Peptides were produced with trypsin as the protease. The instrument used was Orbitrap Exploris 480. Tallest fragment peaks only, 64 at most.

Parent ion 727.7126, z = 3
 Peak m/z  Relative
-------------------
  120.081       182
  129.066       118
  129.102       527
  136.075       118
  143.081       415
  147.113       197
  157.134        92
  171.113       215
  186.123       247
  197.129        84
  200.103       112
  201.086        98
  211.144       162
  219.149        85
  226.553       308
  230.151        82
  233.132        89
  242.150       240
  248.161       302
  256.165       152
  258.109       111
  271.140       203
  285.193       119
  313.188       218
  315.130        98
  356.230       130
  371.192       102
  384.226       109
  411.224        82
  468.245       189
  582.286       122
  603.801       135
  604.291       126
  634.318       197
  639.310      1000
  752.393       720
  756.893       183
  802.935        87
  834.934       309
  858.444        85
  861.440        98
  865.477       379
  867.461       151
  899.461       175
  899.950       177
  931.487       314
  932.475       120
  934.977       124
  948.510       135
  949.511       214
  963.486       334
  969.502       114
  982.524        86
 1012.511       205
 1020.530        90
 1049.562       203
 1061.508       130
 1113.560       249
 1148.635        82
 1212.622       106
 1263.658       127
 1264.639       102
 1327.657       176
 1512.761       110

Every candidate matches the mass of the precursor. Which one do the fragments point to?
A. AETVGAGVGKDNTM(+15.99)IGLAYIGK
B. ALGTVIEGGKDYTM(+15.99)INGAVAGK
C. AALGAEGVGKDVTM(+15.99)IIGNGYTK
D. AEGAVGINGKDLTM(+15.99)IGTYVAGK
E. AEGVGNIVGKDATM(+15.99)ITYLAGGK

AALGAEGVGKDVTM(+15.99)IIGNGYTK, listed as C.

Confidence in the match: high
Fragment matches: 147.113 [y1]; 248.161 [y2]; 411.224 [y3]; 468.245 [y4]; 582.286 [y5]; 639.310 [y6]; 752.393 [y7]; 865.477 [y8]; 1012.511 [y9]; 1113.560 [y10]; 1212.622 [y11]; 1327.657 [y12]; 1512.761 [y14]; 756.893 [y14²⁺]; 834.934 [y16²⁺]; 899.461 [y17²⁺]; 934.977 [y18²⁺]; 963.486 [y19²⁺]; 143.081 [b2]; 256.165 [b3]; 313.188 [b4]; 384.226 [b5]; 969.502 [b11]; 129.102 [y1-H2O]; 230.151 [y2-H2O]; 948.510 [y9-CH4SO]; 1049.562 [y10-CH4SO]; 1148.635 [y11-CH4SO]; 1263.658 [y12-CH4SO]; 802.935 [y16-CH4SO²⁺]; 867.461 [y17-CH4SO²⁺]; 931.487 [y19-CH4SO²⁺]; 285.193 [a4]; 356.230 [a5]; 129.066 [int. GA]; 171.113 [int. LG]; 186.123 [int. GK]; 201.086 [int. AE]; 242.150 [int. ALG]; 258.109 [int. GAE]; 315.130 [int. GAEG]; 371.192 [int. LGAE]; 136.075 [immonium Y]